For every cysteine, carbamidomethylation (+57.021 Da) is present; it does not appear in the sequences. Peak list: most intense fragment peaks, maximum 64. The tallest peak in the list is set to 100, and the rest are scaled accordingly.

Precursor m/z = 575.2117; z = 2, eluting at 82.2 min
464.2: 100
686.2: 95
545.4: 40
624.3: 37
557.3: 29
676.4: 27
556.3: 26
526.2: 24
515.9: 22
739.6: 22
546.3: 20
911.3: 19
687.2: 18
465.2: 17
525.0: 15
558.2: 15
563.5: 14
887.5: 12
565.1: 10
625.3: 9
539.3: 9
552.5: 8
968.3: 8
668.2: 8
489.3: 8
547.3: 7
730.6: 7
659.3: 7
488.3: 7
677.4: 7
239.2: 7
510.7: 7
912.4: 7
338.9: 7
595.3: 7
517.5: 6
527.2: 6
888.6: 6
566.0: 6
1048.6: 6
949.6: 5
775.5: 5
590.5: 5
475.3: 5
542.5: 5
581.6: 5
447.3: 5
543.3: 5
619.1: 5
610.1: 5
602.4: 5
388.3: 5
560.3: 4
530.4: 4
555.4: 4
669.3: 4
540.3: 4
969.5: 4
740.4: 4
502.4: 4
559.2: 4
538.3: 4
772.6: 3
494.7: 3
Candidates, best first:
1. FSCMCPQGY 0.98
Mass error: -0.1 ppm; Intensity explained: 44%; Protein: EGF-containing fibulin-like extracellular matrix protein 1 (EFEMP1, Q12805); Protein positions: 316-324; Precursor neutral mass: 1148.409 Da; Order not fixed by the main ion series: F1-M4, P6-Q7
Assigned peaks:
m/z 239.2: y2
m/z 464.2: y4
m/z 465.2: y4 isotope
m/z 526.2: b4
m/z 527.2: b4 isotope
m/z 624.3: y5
m/z 625.3: y5 isotope
m/z 668.2: b5-H2O
m/z 669.3: b5-H2O isotope
m/z 686.2: b5
m/z 687.2: b5 isotope
m/z 911.3: b7
m/z 912.4: b7 isotope
m/z 968.3: b8
m/z 969.5: b8 isotope

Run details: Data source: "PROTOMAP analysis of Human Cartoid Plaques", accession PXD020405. Sample source (organism): Homo sapiens. Sample details: material: carotid atherosclerotic plaque tissue; clinical group: carotid atherosclerosis; method: SDS-PAGE in-gel tryptic digest, label-free LC-MS/MS; fraction: gel band 9. Peptides were produced with trypsin as the protease. Fragmentation method: CID. Fragment masses are of low resolution, good to about 0.5 m/z.